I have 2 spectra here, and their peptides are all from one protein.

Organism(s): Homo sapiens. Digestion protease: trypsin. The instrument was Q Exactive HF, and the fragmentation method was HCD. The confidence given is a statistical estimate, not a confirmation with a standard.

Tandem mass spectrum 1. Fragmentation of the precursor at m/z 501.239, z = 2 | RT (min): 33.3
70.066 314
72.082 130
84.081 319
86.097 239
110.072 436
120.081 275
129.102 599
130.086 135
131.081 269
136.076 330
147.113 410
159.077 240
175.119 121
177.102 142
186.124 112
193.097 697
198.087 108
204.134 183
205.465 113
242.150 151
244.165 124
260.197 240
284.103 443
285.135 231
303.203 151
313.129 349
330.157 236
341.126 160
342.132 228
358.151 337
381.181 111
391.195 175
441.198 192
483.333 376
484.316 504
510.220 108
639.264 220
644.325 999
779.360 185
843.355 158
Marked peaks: 147.11 [y1 +K]; 204.13 [y2 +G]; 303.20 [y3 +V]; 644.33 [y6 +PDE]; 391.20 [y7^2+ +H]; 358.15 [b2 +(+57.02)-YH]; 129.10 [y1-H2O]; 130.09 [y1-NH3]; 186.12 [y2-H2O]; 193.10 [a1]; 330.16 [a2]; 342.13 [internal PDE]; 441.20 [internal PDEV]; 70.07 [P immonium]; 72.08 [V immonium]; 84.08 [K-NH3 immonium]; 110.07 [H immonium]; 136.08 [Y immonium]
Rank 1: (+57.02)-YHPDEVGK
Certainty: 0.85
Also possible: something else (prob. 0.15)

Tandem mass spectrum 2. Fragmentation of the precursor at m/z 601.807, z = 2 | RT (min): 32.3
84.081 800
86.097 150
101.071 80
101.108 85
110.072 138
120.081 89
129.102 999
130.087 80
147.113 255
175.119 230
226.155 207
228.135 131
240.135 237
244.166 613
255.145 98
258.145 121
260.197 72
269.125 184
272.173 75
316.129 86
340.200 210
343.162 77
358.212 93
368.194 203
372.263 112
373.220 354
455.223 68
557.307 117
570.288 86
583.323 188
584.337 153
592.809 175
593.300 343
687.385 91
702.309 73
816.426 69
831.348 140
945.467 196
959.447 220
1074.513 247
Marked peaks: 147.11 [y1 +K]; 244.17 [y2 +P]; 372.26 [y3 +K]; 687.39 [y5 +WE]; 816.43 [y6 +E]; 945.47 [y7 +E]; 1074.51 [y8 +E]; 258.15 [b2 +KE]; 702.31 [b5 +EEW]; 831.35 [b6 +E]; 959.45 [b7 +K]; 129.10 [y1-H2O]; 130.09 [y1-NH3]; 226.16 [y2-H2O]; 240.14 [b2-H2O]; 101.11 [a1]; 593.30 [precursor-NH3^2+]; 84.08 [K-NH3 immonium]
Rank 1: KEEEWEKPK
Certainty: 0.99
Also possible: nothing close

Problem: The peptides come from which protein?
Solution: Serrate RNA effector molecule homolog (SRRT, Q9BXP5).

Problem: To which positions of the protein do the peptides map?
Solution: YHPDEVGK (201-208), KEEEWEKPK (397-405).

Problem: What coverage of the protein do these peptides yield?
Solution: Out of 876 residues, 17; that is 2%.